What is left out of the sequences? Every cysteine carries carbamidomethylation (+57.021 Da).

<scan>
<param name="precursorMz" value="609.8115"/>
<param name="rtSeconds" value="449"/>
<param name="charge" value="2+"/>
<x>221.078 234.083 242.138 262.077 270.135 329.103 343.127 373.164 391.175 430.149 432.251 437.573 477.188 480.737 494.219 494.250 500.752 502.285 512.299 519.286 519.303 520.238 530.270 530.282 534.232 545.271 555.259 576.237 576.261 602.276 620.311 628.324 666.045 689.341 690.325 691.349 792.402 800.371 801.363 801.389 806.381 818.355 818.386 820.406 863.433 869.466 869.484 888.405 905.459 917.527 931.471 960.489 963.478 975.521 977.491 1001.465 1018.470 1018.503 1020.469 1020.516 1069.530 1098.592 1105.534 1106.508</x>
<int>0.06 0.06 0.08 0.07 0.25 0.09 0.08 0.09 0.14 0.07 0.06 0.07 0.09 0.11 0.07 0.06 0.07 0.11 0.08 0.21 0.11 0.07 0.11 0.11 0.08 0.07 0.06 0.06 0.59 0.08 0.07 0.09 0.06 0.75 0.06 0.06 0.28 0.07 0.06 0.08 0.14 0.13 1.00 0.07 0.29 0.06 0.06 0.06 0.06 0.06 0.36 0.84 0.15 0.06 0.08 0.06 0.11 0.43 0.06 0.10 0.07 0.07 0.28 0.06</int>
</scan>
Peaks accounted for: 576.261 -> y5; 689.341 -> y6; 818.386 -> y7; 931.471 -> y8; 1018.503 -> y9; 1105.534 -> y10; 530.282 -> b5; 800.371 -> y7-H2O; 801.363 -> y7-NH3; 500.752 -> y9-H2O++; 502.285 -> a5
Top hit: LSSLEIGQEDK 99%
Chemical formula: C51H87N13O21
Error: -4.5 ppm
Share of listed intensity explained: 40%
Backbone bonds with an ion: 6 of 10
Source protein: Adenylate kinase 9 (Ak9, G3UYQ4)
Position in protein: 505-515
Residues the ladder does not order: G7-K11

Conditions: This one is from Mus musculus. Experimental condition: method: nanoLC-MS/MS, timsTOF Pro. Cleaved with trypsin.